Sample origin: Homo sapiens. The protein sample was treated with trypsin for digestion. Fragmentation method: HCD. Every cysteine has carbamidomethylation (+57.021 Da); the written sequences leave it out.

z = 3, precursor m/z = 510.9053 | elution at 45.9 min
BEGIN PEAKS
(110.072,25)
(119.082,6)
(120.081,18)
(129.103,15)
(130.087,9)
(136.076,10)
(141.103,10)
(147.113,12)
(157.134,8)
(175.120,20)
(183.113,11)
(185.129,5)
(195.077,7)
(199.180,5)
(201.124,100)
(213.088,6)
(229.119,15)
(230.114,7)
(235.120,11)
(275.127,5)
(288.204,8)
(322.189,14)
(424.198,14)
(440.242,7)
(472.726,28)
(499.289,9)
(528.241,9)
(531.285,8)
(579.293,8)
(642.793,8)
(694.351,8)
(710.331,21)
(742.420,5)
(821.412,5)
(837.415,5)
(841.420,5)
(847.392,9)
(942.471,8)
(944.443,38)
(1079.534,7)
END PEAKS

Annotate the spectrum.
110.07: imm(H); 120.08: imm(F); 175.12: y1; 201.12: a2; 229.12: b2; 230.11: internal TQ; 235.12: internal PH; 322.19: y2; 424.20: y6 2+; 472.73: y7 2+; 528.24: y8-NH3 2+; 579.29: y4; 642.79: y10-H2O 2+; 710.33: y5; 847.39: y6; 944.44: y7

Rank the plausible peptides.
DLETQPHMQEFR (99%)

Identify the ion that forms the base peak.
The peak at m/z 201.124 is a2: the first 2 residues (DL), charge 1+, minus CO.